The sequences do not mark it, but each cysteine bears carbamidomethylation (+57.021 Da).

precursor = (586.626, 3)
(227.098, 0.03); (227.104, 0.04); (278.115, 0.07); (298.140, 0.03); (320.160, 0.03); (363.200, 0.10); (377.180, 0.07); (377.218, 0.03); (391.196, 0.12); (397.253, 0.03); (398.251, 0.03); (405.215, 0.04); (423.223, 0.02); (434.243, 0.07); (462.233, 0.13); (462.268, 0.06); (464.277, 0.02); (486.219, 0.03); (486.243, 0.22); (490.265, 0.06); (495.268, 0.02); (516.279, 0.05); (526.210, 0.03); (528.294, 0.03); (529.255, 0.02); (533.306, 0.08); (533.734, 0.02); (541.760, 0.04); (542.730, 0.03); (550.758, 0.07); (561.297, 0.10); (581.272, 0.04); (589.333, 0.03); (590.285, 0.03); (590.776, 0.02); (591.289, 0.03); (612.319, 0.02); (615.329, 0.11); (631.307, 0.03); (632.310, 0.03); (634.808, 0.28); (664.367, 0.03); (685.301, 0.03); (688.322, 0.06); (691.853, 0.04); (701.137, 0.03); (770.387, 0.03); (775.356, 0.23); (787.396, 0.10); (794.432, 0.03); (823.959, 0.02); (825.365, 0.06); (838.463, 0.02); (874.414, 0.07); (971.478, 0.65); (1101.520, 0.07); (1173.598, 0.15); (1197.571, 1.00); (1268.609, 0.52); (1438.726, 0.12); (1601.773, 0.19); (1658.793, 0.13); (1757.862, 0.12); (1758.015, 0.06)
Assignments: internal-PE 227.104, internal-GYG 278.115, internal-APE 298.140, b3 320.160, b4 377.180, internal-GYGI 391.196, y3 397.253, internal-YGIA 405.215, internal-PEPV 423.223, a5 462.268, y8 2+ 486.243, b5 490.265, y4 528.294, a6 533.306, y9-H2O 2+ 541.760, y9 2+ 550.758, b6 561.297, y10-H2O 2+ 590.285, y10-NH3 2+ 590.776, y5 615.329, y11 2+ 634.808, y6 775.356, b8 787.396, y8 971.478, y10 1197.571, y11 1268.609, y14 1601.773, y15 1658.793, p 1757.862
Peptide matches:
  VGYGIAPEPVCSMLHK: 0.99
Molecular formula: C78H124N20O22S2
Bond coverage: 12 of 15
Protein: Histidinol-phosphate aminotransferase (hisC, B2UPR9)
Precursor neutral mass: 1756.856 Da
Order not shown by the fragments: P9-V10, L14-K16

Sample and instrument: Source species: Akkermansia muciniphila ATCC BAA-835. Conditions of this sample: strain: ATCC BAA-835; treatment: monoculture; medium: BHI base medium; material: cell pellet; time: 24 h. The protein sample was treated with trypsin for digestion. These spectra were measured on timsTOF Pro.